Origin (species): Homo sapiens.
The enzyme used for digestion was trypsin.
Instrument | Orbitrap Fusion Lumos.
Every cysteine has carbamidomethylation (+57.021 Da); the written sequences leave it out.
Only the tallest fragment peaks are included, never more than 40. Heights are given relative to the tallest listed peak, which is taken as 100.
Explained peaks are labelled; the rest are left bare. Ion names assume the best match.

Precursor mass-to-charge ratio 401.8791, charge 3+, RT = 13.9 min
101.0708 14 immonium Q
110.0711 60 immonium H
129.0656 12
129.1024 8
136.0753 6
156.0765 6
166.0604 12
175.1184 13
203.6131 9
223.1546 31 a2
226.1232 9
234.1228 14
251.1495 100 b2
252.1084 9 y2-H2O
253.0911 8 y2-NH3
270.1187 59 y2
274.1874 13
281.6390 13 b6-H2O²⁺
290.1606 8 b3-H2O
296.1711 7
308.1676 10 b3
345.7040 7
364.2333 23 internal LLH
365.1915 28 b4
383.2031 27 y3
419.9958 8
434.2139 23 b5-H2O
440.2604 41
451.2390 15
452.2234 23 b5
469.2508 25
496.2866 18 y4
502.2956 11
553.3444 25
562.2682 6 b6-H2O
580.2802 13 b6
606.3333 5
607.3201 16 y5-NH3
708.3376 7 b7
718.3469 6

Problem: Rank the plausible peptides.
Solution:
1) HLGGSQQLLHN 0.99

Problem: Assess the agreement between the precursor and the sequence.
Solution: The theoretical value, m/z 401.8791, yields a relative error of -0.1 ppm.

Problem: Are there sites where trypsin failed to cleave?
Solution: It has none.